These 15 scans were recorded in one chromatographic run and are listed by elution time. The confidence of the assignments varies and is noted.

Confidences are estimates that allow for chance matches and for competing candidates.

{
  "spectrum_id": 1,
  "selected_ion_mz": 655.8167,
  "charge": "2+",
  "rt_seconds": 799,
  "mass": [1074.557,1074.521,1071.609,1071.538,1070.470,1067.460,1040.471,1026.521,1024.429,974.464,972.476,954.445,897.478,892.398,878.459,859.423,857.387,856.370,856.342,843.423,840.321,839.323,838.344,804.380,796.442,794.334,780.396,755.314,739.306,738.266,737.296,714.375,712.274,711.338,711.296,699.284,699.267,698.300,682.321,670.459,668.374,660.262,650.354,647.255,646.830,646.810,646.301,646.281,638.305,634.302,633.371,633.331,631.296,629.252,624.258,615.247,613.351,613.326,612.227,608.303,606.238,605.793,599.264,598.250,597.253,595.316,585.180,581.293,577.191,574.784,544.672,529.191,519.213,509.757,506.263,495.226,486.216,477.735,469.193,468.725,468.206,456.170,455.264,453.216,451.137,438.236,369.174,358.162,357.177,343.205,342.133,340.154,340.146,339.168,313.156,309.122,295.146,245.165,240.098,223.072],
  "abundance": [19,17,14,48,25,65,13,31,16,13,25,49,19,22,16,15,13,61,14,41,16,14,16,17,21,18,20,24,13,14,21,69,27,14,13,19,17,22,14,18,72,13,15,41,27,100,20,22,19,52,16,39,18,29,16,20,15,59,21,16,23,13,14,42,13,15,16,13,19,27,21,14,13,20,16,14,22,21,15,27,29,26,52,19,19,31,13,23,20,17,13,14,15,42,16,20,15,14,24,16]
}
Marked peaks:
223.072	b2-NH3
240.098	b2
339.168	b3
357.177	int(TGTP)
358.162	int(VEE)
438.236	y4-NH3
455.264	y4
468.206	b4
469.193	int(E(-18.01)VEE)
477.735	y9-H2O²⁺
595.316	y6-H2O
597.253	b5
613.326	y6
646.810	prec-H2O²⁺
698.300	b6
714.375	y7
737.296	b7-H2O
755.314	b7
838.344	b8-H2O
843.423	y8
856.370	b8
954.445	y9-H2O
972.476	y9
1067.460	b10
1071.538	y10
Candidate peptides:
* QE(-18.01)VEETGTPNPK | 0.70
* QEVE(-18.01)ETGTPNPK | 0.15

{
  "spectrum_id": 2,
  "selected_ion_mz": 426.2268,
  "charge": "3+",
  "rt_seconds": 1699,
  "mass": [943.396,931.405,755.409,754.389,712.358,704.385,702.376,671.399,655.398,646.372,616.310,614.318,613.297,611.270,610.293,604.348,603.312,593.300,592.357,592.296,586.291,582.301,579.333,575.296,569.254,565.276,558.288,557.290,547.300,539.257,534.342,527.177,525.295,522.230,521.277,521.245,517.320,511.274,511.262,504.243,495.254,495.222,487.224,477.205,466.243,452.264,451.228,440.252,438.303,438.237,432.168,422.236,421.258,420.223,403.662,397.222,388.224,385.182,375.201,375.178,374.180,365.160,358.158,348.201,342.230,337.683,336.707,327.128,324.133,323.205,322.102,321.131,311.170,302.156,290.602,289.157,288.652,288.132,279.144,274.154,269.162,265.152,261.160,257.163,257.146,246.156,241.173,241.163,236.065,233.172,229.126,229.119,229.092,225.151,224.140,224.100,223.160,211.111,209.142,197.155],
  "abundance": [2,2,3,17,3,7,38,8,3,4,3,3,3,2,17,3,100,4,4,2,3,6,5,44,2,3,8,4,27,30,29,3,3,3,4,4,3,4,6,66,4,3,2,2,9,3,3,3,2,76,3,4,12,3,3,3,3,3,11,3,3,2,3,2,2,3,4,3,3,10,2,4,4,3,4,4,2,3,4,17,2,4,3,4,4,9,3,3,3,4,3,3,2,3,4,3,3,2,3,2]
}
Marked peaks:
224.140	b2-H2O
229.119	int(VE)
246.156	y2
279.144	b5-H2O²⁺
302.156	y5²⁺
323.205	b3-H2O
337.683	b6²⁺
375.201	y3
420.223	y7²⁺
438.237	b4
504.243	y4
547.300	a5
557.290	b5-H2O
575.296	b5
586.291	y5-NH3
603.312	y5
702.376	y6
Candidate peptides:
* QIVD(-18.01)HVVEEAR | 0.85

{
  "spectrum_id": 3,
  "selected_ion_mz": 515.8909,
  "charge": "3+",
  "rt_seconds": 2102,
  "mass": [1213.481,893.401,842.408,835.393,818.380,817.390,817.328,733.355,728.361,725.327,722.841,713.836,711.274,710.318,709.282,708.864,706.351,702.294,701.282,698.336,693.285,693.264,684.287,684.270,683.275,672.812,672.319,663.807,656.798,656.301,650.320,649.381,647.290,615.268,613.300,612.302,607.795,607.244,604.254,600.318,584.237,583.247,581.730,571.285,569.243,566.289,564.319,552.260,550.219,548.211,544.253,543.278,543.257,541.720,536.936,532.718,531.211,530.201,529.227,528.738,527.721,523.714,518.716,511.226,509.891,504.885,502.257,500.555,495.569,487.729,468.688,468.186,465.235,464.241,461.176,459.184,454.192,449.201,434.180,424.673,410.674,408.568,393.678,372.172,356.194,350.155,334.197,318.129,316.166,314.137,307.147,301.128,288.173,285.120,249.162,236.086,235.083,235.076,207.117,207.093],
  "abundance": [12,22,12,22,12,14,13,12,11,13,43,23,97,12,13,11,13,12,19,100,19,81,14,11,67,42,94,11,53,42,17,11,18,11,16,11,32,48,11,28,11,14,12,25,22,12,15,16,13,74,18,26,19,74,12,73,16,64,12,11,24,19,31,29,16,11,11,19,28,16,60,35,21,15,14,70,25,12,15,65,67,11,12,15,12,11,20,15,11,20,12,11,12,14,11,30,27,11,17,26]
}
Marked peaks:
235.083	b2
314.137	int(PES)
316.166	y2-NH3
424.673	b7²⁺
459.184	b8-H2O²⁺
461.176	b4
464.241	y3
468.186	b8²⁺
509.891	prec-H2O³⁺
530.201	b5-H2O
532.718	b9-H2O²⁺
541.720	b9²⁺
543.257	y8²⁺
548.211	b5
607.244	b10²⁺
647.290	y10-H2O²⁺
656.301	y10²⁺
656.798	y10²⁺ iso1
693.264	b6-H2O
698.336	y5
711.274	b6
817.390	y6-H2O
818.380	y6-NH3
835.393	y6
1213.481	b10
Candidate peptides:
* D(-18.01)HPESYHSFMWK | 0.80
* DHPE(-18.01)SYHSFMWK | 0.05

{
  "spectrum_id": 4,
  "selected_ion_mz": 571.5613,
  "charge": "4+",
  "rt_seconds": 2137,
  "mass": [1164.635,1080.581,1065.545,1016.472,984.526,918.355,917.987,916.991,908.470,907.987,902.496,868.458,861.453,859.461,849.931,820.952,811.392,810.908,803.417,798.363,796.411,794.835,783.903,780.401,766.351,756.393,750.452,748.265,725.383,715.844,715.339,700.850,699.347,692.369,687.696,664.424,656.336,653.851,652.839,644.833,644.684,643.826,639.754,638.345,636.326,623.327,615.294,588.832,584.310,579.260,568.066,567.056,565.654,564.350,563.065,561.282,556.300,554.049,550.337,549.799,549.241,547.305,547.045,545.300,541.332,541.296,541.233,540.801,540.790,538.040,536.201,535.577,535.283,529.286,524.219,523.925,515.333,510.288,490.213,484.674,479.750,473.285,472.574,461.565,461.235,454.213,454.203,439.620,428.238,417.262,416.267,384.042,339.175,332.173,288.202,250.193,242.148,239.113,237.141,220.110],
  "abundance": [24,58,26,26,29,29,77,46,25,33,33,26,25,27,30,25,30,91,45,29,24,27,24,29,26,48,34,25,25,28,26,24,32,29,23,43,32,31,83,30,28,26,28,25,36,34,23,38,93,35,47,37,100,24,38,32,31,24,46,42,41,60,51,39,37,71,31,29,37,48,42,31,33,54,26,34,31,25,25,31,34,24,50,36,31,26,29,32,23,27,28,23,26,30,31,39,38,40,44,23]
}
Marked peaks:
288.202	y2
416.267	y3
428.238	y7²⁺
454.203	int(STQH)
540.790	y9²⁺
545.300	y4
549.799	b10-H2O²⁺
550.337	b5
567.056	prec-H2O⁴⁺
584.310	y10²⁺
623.327	b17³⁺
643.826	y11-H2O²⁺
652.839	y11²⁺
656.336	y5-NH3
750.452	b7
756.393	y6
810.908	y14²⁺
861.453	b16-NH3²⁺
907.987	y16-H2O²⁺
908.470	y16-NH3²⁺
916.991	y16²⁺
1080.581	y9
Candidate peptides:
* VHTIVISTQHSPQVT(-18.01)QEQLR | 0.90

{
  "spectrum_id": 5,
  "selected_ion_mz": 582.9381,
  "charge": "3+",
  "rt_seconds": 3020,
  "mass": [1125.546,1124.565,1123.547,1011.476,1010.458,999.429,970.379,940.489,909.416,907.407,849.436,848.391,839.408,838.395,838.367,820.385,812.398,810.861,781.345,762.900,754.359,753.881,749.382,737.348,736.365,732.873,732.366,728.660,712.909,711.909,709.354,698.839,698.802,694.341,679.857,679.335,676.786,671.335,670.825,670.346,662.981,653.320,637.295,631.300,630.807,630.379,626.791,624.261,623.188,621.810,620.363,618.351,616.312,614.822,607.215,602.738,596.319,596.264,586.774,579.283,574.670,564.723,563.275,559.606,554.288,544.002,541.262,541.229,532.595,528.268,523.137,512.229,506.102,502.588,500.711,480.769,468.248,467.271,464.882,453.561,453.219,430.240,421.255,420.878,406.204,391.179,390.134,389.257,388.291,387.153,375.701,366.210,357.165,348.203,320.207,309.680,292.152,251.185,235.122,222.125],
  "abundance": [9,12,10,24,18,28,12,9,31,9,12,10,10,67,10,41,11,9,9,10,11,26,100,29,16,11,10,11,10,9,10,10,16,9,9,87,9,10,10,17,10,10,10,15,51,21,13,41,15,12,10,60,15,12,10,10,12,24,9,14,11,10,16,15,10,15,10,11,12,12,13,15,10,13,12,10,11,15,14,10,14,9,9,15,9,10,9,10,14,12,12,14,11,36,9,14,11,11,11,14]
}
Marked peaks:
309.680	y5²⁺
348.203	int(PHL)
388.291	y3
512.229	int(HLTC(+57.02))
596.264	a5
618.351	y5
621.810	y10-H2O²⁺
624.261	b5
630.807	y10²⁺
670.825	y11-NH3²⁺
679.335	y11²⁺
709.354	a6
732.366	y6-NH3
737.348	b6
749.382	y6
820.385	b7-H2O
838.395	b7
909.416	y7
1010.458	y8
1123.547	y9
Candidate peptides:
* (-18.01)-EMFPHLTC(+57.02)MDDLKK | 0.75

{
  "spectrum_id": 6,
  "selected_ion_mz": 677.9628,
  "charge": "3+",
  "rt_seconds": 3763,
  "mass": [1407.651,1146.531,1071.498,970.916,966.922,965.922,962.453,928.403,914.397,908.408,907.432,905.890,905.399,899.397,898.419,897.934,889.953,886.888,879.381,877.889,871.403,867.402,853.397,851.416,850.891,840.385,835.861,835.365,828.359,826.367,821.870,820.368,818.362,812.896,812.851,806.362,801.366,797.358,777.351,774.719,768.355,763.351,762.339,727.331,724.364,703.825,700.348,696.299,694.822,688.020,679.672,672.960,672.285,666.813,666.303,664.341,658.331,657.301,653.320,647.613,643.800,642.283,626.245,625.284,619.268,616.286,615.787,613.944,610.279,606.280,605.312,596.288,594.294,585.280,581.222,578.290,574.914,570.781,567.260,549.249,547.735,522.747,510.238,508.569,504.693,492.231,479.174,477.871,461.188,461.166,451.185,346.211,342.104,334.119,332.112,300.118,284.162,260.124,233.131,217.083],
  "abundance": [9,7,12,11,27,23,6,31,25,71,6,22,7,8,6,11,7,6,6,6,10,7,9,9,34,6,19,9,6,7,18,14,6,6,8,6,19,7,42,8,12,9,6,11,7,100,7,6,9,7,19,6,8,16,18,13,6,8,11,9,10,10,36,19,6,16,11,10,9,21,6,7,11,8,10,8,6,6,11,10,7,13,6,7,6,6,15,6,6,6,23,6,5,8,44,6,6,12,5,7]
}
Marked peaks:
217.083	b2
332.112	b3
451.185	a4
461.166	b4-H2O
479.174	b4
492.231	y4-H2O
510.238	y4
547.735	b9²⁺
549.249	y5-H2O
567.260	y5
606.280	int(PYAHH)
626.245	b5
672.285	prec-NH3³⁺
694.822	y12-H2O²⁺
703.825	y12²⁺
768.355	y13-H2O²⁺
777.351	y13²⁺
801.366	y7
826.367	b14-H2O²⁺
835.365	b14²⁺
850.891	y14²⁺
899.397	y15-H2O²⁺
908.408	y15²⁺
928.403	b15²⁺
965.922	y16²⁺
1146.531	y10
Candidate peptides:
* TDDFFPYAHHPHGFWTG | 0.99

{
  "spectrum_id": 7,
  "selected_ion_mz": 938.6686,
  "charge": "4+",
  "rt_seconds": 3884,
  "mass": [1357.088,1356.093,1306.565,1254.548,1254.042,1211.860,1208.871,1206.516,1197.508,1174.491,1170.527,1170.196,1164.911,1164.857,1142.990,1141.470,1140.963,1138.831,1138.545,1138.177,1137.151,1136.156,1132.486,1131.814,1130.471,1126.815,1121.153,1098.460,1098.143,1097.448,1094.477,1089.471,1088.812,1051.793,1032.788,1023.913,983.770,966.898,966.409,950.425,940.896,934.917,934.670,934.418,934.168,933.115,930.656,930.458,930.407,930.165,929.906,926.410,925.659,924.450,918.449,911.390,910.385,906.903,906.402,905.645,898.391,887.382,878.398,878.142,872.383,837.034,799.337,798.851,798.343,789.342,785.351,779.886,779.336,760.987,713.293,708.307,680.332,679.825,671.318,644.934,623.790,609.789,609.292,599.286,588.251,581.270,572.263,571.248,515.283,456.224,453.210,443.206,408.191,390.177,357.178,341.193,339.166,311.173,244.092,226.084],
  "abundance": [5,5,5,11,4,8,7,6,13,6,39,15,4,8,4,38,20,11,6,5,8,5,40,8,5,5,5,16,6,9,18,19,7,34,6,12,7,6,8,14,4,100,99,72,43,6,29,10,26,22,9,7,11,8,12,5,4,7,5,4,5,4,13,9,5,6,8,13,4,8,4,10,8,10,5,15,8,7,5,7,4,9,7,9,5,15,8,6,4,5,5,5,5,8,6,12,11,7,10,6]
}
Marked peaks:
226.084	b2-H2O
244.092	b2
339.166	b3-H2O
341.193	y2
357.178	b3
390.177	y6²⁺
443.206	int(GFTH)
453.210	b4-H2O
456.224	y3
571.248	y4
581.270	b5-H2O
599.286	b5
671.318	b12-NH3²⁺
679.825	b12²⁺
680.332	b12²⁺ iso1
708.307	y5
760.987	y18³⁺
779.336	y6
779.886	b14²⁺
785.351	b7-H2O
887.382	b8-NH3
906.402	y30⁴⁺
910.385	y7
934.168	prec-H2O⁴⁺
934.418	prec-NH3⁴⁺
934.670	prec-NH3⁴⁺ iso1
934.917	prec-NH3⁴⁺ iso2
966.409	y15²⁺
983.770	y24³⁺
1023.913	y16²⁺
1032.788	y25³⁺
1051.793	y26³⁺
1094.477	y27³⁺
1097.448	y17²⁺
1132.486	y28³⁺
1140.963	y18²⁺
1141.470	y18²⁺ iso1
1170.196	y29³⁺
1170.527	y29³⁺ iso1
1174.491	y9
1197.508	y19²⁺
1254.042	y20²⁺
1254.548	y20²⁺ iso1
1356.093	y22²⁺
Candidate peptides:
* ENLNQGFTHGFLLSFDNEQDRDTYMAHDDHK(+57.02) | 0.40
* ENLNQGFTHGFLLSFDNEQDRDTYMAHDDH(+57.02)K | 0.35

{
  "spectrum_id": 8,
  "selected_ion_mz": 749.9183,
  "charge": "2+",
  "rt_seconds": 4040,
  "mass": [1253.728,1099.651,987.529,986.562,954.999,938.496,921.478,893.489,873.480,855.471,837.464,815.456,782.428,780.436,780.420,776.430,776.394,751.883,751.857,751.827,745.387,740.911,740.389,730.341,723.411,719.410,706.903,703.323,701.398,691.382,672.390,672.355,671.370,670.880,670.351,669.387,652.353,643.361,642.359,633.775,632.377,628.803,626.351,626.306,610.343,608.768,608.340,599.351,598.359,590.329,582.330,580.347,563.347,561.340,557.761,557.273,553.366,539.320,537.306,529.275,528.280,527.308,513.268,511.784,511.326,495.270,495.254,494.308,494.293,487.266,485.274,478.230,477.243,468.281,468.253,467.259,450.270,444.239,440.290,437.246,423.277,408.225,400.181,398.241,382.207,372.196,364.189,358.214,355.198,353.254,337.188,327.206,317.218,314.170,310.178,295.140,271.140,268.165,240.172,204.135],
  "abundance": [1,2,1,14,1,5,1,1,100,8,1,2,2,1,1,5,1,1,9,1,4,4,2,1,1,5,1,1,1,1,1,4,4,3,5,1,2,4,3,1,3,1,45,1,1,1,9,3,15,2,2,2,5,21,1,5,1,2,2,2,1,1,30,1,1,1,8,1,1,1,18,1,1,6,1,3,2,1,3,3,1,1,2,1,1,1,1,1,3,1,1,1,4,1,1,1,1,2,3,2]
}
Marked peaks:
204.135	y2
268.165	int(AT(-18.01)L)
317.218	y3
355.198	int(SAT(-18.01)L)
358.214	int(PFL)
400.181	b5
437.246	y9²⁺
485.274	y10-NH3²⁺
495.254	b6-H2O
513.268	b6
557.273	int(PGSAPF)
561.340	y5
598.359	a7
608.340	b7-H2O
626.351	b7
632.377	y6
670.880	y14²⁺
701.398	y7-H2O
719.410	y7
723.411	b8
740.911	prec-H2O²⁺
776.430	y8
780.420	b9
855.471	y9-H2O
873.480	y9
938.496	b11
986.562	y10
1099.651	y11
1253.728	y13
Candidate peptides:
* SASAT(-18.01)LIPGSAPFLGK | 0.55
* SAS(-18.01)ATLIPGSAPFLGK | 0.20
* S(-18.01)ASATLIPGSAPFLGK | 0.10

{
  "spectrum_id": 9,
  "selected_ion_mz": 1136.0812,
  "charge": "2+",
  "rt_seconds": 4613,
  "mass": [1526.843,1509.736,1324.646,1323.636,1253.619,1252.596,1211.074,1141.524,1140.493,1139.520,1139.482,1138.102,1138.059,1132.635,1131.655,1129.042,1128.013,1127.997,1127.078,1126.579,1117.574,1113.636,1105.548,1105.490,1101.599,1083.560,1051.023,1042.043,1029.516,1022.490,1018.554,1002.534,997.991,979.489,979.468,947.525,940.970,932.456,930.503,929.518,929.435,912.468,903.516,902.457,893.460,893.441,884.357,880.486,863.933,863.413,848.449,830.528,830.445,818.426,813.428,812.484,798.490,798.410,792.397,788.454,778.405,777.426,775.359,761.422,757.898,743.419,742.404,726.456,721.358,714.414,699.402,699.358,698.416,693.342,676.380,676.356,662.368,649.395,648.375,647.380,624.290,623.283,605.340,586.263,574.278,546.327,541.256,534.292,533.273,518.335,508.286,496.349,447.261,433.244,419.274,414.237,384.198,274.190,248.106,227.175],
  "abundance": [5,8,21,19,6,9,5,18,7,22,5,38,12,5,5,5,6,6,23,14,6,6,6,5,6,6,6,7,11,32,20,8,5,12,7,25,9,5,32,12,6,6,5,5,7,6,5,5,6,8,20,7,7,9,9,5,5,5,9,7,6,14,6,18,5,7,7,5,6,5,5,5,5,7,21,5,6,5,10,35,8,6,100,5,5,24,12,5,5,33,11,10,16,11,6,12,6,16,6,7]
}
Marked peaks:
227.175	b2
274.190	y2
433.244	int(IYGV)
447.261	b4
508.286	y4
518.335	a5
546.327	b5
605.340	y5
647.380	b6
676.380	y6
743.419	b7-H2O
761.422	b7
777.426	y7
830.445	b8-H2O
848.449	b8
912.468	y17²⁺
929.518	b9-H2O
930.503	b9-NH3
932.456	y18-NH3²⁺
940.970	y18²⁺
947.525	b9
979.489	y9
1018.554	b10
1022.490	y19²⁺
1113.636	b11-H2O
1126.579	prec-H2O²⁺
1127.078	prec-NH3²⁺
1131.655	b11
1139.520	y10
1252.596	y11
1323.636	y12
1324.646	y12 iso1
1509.736	y14
Candidate peptides:
* LIYGVTNSVALC(+57.02)SN(+0.98)TAPFSVR selected as M+1 | 0.90

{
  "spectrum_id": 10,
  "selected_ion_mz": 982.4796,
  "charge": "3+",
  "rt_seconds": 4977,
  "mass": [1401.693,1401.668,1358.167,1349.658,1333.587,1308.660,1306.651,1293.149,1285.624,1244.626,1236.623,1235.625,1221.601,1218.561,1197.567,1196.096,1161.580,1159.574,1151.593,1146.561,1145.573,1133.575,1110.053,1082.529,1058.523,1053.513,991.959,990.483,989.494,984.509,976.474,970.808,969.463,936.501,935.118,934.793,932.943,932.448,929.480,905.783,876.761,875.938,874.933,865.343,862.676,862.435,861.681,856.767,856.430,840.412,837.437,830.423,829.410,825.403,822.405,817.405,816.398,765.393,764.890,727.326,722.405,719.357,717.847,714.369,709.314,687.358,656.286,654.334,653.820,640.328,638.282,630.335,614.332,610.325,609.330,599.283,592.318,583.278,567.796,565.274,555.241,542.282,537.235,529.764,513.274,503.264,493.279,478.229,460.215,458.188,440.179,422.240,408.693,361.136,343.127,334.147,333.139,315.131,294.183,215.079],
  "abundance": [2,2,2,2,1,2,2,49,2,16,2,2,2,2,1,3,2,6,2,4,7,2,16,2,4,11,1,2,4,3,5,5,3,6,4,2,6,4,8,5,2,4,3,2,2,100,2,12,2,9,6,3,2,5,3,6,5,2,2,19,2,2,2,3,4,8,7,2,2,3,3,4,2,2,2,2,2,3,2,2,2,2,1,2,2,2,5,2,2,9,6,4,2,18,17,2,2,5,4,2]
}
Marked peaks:
294.183	y2
333.139	a4
343.127	b4-H2O
361.136	b4
422.240	y3
440.179	b5-H2O
458.188	b5
493.279	y4
537.235	b6-H2O
555.241	b6
638.282	b7-H2O
656.286	b7
709.314	b8-H2O
727.326	b8
816.398	y14-H2O²⁺
822.405	b9-H2O
825.403	y14²⁺
840.412	b9
874.933	y15²⁺
932.448	y16²⁺
932.943	y16²⁺ iso1
969.463	b10
976.474	prec-H2O³⁺
1053.513	y18²⁺
1082.529	b11
1110.053	y19²⁺
1145.573	y20²⁺
1196.096	y21²⁺
1197.567	b12
1235.625	y22-H2O²⁺
1244.626	y22²⁺
1293.149	y23²⁺
1306.651	y11
Candidate peptides:
* SGSEPPTALELDVSQQLTELE(+57.02)GNAQFK | 0.35
* SGSEPPTALELDVSQQLTE(+57.02)LEGNAQFK | 0.35

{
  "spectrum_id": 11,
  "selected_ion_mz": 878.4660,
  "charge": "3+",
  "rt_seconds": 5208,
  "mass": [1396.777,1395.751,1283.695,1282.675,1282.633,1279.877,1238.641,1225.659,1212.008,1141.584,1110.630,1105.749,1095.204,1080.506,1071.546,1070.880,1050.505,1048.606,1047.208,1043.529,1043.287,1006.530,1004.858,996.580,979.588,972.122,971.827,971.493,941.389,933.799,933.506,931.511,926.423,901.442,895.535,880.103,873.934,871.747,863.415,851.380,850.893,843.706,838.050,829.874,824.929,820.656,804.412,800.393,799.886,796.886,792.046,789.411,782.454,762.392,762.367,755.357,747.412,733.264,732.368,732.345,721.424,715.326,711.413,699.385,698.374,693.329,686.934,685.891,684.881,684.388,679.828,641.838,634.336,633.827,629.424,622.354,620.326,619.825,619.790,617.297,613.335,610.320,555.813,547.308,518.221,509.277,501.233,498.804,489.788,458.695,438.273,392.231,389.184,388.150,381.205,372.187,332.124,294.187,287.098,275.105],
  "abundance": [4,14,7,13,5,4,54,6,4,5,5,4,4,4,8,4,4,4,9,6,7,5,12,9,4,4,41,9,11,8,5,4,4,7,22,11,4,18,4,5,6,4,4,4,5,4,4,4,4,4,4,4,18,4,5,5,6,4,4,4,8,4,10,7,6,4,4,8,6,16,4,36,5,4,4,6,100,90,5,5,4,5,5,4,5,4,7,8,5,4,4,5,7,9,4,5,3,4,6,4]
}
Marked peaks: nothing assigned
Candidate peptides: unknown

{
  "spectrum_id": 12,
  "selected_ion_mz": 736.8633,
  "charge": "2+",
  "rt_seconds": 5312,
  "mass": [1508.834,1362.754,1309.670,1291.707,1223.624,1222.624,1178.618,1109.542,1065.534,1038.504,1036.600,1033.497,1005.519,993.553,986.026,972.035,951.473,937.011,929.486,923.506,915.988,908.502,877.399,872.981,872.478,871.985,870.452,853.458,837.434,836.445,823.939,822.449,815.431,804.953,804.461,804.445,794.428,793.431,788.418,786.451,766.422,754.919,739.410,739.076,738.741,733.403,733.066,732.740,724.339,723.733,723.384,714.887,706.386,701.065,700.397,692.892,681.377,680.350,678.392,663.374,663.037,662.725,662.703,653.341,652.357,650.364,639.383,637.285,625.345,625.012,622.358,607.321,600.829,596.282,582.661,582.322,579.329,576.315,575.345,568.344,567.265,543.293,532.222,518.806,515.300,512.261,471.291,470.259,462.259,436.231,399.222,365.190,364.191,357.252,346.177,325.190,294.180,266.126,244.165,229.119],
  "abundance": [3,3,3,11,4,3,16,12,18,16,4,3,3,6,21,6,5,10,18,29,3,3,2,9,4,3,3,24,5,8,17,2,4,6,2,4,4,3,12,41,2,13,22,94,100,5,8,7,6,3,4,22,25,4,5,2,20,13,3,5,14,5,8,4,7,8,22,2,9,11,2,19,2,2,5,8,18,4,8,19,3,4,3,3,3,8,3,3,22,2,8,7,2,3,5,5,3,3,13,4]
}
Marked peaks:
294.180	y2
346.177	b3-H2O
364.191	b3
579.329	y4
637.285	b6
650.364	y5
836.445	y6
951.473	y7
1038.504	y8
1109.542	y9
1222.624	y10
1223.624	y10 iso1
Candidate peptides:
* YSLASDWAWVFK | 0.90

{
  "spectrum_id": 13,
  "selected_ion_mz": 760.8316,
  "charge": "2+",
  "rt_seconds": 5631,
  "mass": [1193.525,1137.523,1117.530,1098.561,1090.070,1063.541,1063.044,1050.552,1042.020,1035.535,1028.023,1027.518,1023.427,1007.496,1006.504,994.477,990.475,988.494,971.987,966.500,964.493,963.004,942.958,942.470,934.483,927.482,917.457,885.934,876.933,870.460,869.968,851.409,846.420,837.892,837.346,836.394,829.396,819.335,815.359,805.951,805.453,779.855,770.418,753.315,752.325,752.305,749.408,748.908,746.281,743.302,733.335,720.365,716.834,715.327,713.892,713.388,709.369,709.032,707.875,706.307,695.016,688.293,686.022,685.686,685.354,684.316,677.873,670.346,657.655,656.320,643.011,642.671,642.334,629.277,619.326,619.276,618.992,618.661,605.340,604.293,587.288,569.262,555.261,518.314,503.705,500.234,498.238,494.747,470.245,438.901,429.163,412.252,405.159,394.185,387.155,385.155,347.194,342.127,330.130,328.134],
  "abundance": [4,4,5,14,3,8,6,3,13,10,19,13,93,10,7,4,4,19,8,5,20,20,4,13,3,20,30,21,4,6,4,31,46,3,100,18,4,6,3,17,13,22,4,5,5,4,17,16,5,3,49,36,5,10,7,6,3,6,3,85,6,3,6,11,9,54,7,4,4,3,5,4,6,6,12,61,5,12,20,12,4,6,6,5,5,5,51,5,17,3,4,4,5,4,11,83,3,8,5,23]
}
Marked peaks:
328.134	b3
342.127	int(PED)
385.155	b4
405.159	int(WMS)
429.163	int(SPED)
470.245	a5
498.238	b5
503.705	y8-NH3²⁺
619.276	y5
656.320	a6
684.316	b6
688.293	y6-H2O
706.307	y6
752.325	prec-NH3²⁺
815.359	b7
819.335	y7-H2O
837.346	y7
1023.427	y8
1193.525	y10
Candidate peptides:
* C(+39.99)ALGLWMSPEDMK | 0.70

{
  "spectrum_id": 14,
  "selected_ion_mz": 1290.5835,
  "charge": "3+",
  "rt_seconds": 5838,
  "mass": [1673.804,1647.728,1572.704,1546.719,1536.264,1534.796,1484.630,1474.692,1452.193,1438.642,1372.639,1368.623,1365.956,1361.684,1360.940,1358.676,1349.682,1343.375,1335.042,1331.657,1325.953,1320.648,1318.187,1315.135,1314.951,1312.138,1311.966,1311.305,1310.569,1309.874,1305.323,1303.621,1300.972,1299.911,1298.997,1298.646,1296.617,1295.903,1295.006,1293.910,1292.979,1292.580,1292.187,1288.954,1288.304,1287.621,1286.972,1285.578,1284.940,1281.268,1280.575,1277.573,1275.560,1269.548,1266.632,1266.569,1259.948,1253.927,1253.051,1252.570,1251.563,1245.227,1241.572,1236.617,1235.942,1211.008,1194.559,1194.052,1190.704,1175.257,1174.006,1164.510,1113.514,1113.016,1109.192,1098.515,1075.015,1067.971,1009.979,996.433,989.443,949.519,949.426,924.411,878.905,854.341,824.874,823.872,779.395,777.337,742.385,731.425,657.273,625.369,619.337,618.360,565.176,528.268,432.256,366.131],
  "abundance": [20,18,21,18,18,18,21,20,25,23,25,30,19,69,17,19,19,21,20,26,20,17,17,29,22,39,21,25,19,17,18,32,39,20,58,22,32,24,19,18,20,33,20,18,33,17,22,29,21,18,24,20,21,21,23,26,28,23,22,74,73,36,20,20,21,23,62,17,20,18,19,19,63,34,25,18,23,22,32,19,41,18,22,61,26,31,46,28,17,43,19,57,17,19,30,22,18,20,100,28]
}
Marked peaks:
432.256	y4
731.425	y6
777.337	b7
823.872	y14²⁺
924.411	b8
1194.052	y22²⁺
1251.563	y23²⁺
1368.623	b12
1372.639	y25²⁺
Candidate peptides:
* VN(+0.98)GYDNLFAMEIDPSGGISELPDDNEESELWTVGR | 0.45
* VNGYDN(+0.98)LFAMEIDPSGGISELPDDNEESELWTVGR | 0.05

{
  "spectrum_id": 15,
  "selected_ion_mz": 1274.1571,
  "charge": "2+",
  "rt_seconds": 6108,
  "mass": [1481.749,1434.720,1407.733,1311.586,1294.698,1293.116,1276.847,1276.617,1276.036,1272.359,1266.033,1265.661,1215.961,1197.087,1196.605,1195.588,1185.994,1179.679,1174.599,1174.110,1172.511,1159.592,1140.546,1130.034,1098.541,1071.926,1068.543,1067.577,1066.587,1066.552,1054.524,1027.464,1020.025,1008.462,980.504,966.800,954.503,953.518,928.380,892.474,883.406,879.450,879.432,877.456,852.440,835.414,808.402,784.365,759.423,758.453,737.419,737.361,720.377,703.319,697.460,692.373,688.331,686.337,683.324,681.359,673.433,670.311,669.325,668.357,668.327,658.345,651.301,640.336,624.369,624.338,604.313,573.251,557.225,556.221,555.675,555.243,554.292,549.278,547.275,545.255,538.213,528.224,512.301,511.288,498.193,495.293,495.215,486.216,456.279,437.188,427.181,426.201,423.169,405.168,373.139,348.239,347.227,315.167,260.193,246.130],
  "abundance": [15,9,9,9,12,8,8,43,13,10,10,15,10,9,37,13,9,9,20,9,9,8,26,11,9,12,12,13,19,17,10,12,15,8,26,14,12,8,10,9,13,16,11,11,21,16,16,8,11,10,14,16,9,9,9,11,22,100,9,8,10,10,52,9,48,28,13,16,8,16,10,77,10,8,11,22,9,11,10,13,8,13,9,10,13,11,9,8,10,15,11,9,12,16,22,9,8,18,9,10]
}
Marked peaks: nothing assigned
Candidate peptides: none found

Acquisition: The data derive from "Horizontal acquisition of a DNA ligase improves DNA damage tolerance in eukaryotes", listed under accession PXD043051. Species: Adineta vaga. Experimental condition: material: whole animal soluble protein extract. Cleavage enzyme: trypsin. Which instrument? timsTOF Pro.